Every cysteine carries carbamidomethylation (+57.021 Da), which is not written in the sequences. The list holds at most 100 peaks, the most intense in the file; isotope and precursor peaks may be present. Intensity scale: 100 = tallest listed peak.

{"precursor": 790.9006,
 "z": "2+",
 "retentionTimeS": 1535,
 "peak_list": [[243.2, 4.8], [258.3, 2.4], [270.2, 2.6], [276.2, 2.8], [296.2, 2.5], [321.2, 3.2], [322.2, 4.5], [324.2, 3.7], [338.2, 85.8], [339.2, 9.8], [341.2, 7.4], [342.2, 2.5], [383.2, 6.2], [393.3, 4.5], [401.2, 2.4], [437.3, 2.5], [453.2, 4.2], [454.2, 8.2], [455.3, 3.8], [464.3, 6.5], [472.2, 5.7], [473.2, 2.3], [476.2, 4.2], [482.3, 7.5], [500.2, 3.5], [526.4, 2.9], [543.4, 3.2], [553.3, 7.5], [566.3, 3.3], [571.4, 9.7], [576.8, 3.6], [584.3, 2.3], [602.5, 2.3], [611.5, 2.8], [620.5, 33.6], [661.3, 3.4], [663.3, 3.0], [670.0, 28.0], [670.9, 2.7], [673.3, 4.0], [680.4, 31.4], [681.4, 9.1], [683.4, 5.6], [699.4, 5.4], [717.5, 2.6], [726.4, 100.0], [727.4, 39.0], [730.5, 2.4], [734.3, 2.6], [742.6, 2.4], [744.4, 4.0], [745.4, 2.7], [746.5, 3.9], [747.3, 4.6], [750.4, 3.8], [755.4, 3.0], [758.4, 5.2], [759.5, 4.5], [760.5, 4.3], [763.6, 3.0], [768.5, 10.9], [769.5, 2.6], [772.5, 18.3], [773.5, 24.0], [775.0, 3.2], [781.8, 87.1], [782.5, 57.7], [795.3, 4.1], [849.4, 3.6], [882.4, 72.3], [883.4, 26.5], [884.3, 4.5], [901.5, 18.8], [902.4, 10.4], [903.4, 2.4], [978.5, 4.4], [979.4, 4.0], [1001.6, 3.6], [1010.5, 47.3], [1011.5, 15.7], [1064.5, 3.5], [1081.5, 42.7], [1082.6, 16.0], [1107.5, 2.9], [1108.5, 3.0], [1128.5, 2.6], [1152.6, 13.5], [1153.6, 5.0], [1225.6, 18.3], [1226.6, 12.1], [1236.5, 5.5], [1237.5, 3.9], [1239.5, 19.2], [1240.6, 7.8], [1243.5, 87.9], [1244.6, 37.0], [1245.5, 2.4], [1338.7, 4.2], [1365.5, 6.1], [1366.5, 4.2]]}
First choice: ELVSAAKSDNLDYR
Certainty: 99%
Bond coverage: 12 of 13
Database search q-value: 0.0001
Order not fixed by the main ion series: Y13-R14
Interpreted peaks:
243.2 b(2)
321.2 y(2)-NH3
324.2 b(3)-H2O
338.2 y(2)
401.2 a(4)
453.2 y(3)
472.2 a(5)
482.3 b(5)-H2O
500.2 b(5)
543.4 a(6)
553.3 b(6)-H2O
566.3 y(4)
571.4 b(6)
620.5 y(11)++
663.3 y(5)-NH3
670.0 y(12)++
680.4 y(5)
699.4 b(7)
726.4 y(13)++
758.4 a(8)
768.5 b(8)-H2O
781.8 parent-H2O++
795.3 y(6)
882.4 y(7)
883.4 y(7) isotope
901.5 b(9)
902.4 b(9) isotope
1010.5 y(8)
1011.5 y(8) isotope
1064.5 y(9)-NH3
1081.5 y(9)
1082.6 y(9) isotope
1128.5 b(11)
1152.6 y(10)
1153.6 y(10) isotope
1225.6 b(12)-H2O
1239.5 y(11)
1240.6 y(11) isotope
1243.5 b(12)
1244.6 b(12) isotope
1338.7 y(12)

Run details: Recorded for this sample: run type: standard; material: synthetic tryptic peptide pool. Fragment spectra were generated by CID and measured on Orbitrap Fusion ETD. Fragment tolerance: 0.5 m/z. The peptides are synthetic standards.